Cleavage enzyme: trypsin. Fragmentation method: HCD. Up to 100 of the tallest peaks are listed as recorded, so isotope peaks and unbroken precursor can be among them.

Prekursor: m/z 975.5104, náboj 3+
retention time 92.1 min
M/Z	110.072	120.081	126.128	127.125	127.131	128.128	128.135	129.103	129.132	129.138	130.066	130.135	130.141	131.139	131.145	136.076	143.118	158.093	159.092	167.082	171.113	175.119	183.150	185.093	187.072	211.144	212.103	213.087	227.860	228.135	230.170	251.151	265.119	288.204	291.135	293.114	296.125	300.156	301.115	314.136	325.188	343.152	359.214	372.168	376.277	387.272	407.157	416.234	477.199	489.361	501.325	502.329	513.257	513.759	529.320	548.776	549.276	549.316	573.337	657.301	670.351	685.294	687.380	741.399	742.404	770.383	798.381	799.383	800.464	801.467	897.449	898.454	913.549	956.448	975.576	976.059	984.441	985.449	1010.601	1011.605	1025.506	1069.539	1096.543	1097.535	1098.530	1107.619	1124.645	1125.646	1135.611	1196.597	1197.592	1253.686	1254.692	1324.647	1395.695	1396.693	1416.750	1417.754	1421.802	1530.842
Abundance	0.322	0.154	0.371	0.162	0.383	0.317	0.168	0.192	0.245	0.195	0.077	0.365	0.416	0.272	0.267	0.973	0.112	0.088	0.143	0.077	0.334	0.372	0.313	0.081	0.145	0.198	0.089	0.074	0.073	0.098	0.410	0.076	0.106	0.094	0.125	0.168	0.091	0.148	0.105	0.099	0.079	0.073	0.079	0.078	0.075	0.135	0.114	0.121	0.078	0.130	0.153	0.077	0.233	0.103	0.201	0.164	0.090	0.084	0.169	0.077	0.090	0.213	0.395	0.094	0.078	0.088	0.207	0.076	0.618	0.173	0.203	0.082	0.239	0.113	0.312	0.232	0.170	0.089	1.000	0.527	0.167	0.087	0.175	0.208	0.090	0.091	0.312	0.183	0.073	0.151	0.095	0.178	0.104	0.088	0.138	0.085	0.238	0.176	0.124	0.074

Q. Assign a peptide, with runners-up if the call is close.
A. LGEPSEYAHLVQAIYENPLLNGEVIR
P(correct): 0.99

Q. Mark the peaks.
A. 175.119: y1; 288.204: y2; 387.272: y3; 573.337: y5; 687.380: y6; 800.464: y7; 913.549: y8; 1010.601: y9; 1124.645: y10; 1253.686: y11; 1416.750: y12; 171.113: b2; 300.156: b3; 984.441: b9; 1097.535: b10; 1196.597: b11; 1324.647: b12; 1395.695: b13; 158.093: y1-NH3; 670.351: y6-NH3; 1107.619: y10-NH3; 143.118: a2; 956.448: a9; 1069.539: a10; 167.082: int(PS-H2O); 183.150: int(PL-CO); 185.093: int(PS); 187.072: int(GE); 211.144: int(PL); 212.103: int(NP); 228.135: int(VQ); 251.151: int(HL); 265.119: int(EY-CO); 293.114: int(EY); 296.125: int(EPS-H2O); 301.115: int(NGE); 314.136: int(EPS); 325.188: int(NPL); 372.168: int(YAH); 407.157: int(YEN); 477.199: int(PSEY); 685.294: int(PSEYAH); 110.072: imm(H); 136.076: imm(Y); 126.128: reporter; 127.125: reporter; 127.131: reporter; 128.128: reporter; 128.135: reporter; 129.132: reporter; 129.138: reporter; 130.135: reporter; 130.141: reporter; 131.139: reporter; 131.145: reporter; 801.467: y7 13C; 985.449: b9 13C; 1011.605: y9 13C; 1098.530: b10 13C; 1125.646: y10 13C; 1197.592: b11 13C; 1254.692: y11 13C; 1396.693: b13 13C; 1417.754: y12 13C